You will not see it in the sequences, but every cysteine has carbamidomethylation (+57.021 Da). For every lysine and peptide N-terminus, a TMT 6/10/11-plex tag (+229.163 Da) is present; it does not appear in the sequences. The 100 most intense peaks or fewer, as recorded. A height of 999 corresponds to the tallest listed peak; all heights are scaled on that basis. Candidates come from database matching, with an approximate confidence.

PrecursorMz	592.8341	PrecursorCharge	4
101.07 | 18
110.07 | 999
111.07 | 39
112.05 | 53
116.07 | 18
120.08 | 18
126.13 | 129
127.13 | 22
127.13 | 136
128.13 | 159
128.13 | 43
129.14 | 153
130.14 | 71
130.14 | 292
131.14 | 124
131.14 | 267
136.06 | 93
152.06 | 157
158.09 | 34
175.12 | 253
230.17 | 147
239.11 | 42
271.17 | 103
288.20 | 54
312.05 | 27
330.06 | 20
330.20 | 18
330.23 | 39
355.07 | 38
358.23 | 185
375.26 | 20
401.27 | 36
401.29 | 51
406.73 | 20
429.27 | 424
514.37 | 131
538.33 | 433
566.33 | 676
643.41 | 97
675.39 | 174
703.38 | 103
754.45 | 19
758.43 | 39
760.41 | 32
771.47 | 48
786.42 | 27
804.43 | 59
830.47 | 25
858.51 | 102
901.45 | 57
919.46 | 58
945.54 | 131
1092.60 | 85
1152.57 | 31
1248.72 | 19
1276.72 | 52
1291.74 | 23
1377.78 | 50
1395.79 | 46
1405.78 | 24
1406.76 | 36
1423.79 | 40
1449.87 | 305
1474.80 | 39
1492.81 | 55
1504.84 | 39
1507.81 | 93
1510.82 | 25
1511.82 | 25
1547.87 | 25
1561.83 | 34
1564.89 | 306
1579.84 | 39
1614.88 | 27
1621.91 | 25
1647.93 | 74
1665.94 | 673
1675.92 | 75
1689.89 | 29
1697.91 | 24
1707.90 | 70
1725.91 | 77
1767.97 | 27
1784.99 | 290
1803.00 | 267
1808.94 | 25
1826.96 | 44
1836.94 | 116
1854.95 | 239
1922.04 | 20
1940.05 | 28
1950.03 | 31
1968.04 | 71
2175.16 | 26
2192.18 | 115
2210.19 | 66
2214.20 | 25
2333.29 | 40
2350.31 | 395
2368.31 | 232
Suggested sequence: QAHHTDKFSSQELILR
Conf.: 0.99
Not ruled out: none
PTMs: only the fixed ones; Formula: C99[13C]8H172N28[15N]2O30; Calculated mass: 2367.3065 Da; Explained intensity: 83%; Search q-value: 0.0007; Protein: Protein-glutamine gamma-glutamyltransferase E (TGM3, Q08188); Protein positions: 18-33
Peak identities: y(1) (175.12), y(2) (288.20), y(3) (401.29), y(4) (514.37), y(5) (643.41), y(6) (771.47), y(7) (858.51), y(8) (945.54), y(9) (1092.60), y(10) (1449.87), y(11) (1564.89), y(12) (1665.94), y(13) (1803.00), y(14) (1940.05), b(1) (358.23), b(2) (429.27), b(3) (566.33), b(4) (703.38), b(5) (804.43), b(6) (919.46), b(7) (1276.72), b(8) (1423.79), b(9) (1510.82), b(11) (1725.91), b(12) (1854.95), b(13) (1968.04), y(1)-NH3 (158.09), y(6)-NH3 (754.45), y(11)-NH3 (1547.87), y(12)-H2O (1647.93), y(13)-H2O (1784.99), y(14)-H2O (1922.04), b(5)-H2O (786.42), b(6)-H2O (901.45), b(8)-H2O (1405.78), b(8)-NH3 (1406.76), b(9)-H2O (1492.81), b(10)-H2O (1579.84), b(11)-H2O (1707.90), b(12)-H2O (1836.94), b(13)-H2O (1950.03), a(1) (330.23), a(2) (401.27), a(3) (538.33), a(4) (675.39), a(7) (1248.72), a(8) (1395.79), a(11) (1697.91), a(12) (1826.96), precursor (2368.31), internal-HT (239.11), imm Q (101.07), imm H (110.07), imm F (120.08), intact tag (230.17), tag reporter (126.13), tag reporter (127.13), tag reporter (127.13), tag reporter (128.13), tag reporter (128.13), tag reporter (129.14), tag reporter (130.14), tag reporter (130.14), tag reporter (131.14), tag reporter (131.14), imm H iso1 (111.07), b(9) iso1 (1511.82)

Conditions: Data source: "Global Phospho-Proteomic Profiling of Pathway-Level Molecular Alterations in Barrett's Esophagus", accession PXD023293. This one is from Homo sapiens. Sample conditions: material: esophageal biopsy; multiplexed: Barrett's esophagus, paired adjacent normal and non-Barrett's control biopsies. Cleaved with trypsin. The instrument in this experiment was Q Exactive HF-X. The software merged each recognised isotope cluster into one peak at charge 1.